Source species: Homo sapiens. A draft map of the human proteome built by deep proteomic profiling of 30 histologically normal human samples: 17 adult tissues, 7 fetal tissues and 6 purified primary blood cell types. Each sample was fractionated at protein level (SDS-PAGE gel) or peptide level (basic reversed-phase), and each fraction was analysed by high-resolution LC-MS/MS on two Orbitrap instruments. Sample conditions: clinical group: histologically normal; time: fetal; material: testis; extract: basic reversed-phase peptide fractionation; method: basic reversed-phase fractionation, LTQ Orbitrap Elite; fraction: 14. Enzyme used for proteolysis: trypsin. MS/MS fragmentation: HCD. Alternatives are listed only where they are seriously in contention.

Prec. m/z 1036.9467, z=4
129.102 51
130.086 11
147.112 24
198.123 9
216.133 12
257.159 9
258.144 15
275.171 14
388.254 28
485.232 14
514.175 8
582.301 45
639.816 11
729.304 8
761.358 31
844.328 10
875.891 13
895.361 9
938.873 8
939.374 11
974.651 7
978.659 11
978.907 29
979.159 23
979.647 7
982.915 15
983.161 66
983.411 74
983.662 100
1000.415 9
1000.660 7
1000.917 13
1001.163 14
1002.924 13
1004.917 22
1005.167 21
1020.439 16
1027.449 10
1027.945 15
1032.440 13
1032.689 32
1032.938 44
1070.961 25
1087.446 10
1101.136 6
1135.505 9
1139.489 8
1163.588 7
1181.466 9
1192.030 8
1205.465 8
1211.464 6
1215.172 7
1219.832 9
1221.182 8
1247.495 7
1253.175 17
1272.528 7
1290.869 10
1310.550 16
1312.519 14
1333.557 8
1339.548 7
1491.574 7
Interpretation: KSPGDEDDKDC(cam)KEEENKSSSEGGDAGN(deam)DTRNTTSDLQK
Certainty: 90%
Runners-up: none close
PTMs: carbamidomethylation on C11 and deamidation on N27
Molecular formula: C160H258N50O77S
Bond coverage: 18 of 37
Source protein: Hepatoma-derived growth factor-related protein 3 (HDGFL3, Q9Y3E1)
Position in protein: 161-198
Protein's organism: Homo sapiens
Observed mass: 4143.758 Da
Order not shown by the fragments: P3-D5, E6-D7, K9-D10, K12-E15, S19-E21, G22-D24, A25-N27, T29-D35
Fragment annotation: 129.102 y(1)-18, 130.086 y(1)-17, 147.112 y(1), 198.123 b(2)-18, 216.133 b(2), 257.159 y(2)-18, 258.144 y(2)-17, 275.171 y(2), 388.254 y(3), 485.232 b(5), 514.175 internal PGDED, 582.301 y(10)^2, 639.816 y(11)^2, 729.304 b(7), 761.358 y(14)^2, 844.328 b(8), 875.891 y(17)^2, 938.873 b(16)^2, 939.374 b(16)^2 isotope, 983.161 y(36)^4, 983.411 y(36)^4 isotope, 983.662 y(36)^4 2nd isotope, 1002.924 b(17)^2, 1004.917 y(37)^4, 1005.167 y(37)^4 isotope, 1027.449 y(20)^2, 1027.945 y(20)^2 isotope, 1032.440 parent-18^4, 1032.689 parent-17^4, 1032.938 parent-17^4 isotope, 1070.961 y(21)^2, 1087.446 b(10), 1101.136 y(30)^3, 1139.489 y(31)^3, 1163.588 y(10), 1192.030 y(23)^2, 1247.495 b(11), 1253.175 b(35)^3, 1290.869 b(36)^3, 1310.550 y(36)^3, 1312.519 b(24)^2, 1333.557 b(37)^3, 1339.548 y(37)^3, 1491.574 b(28)^2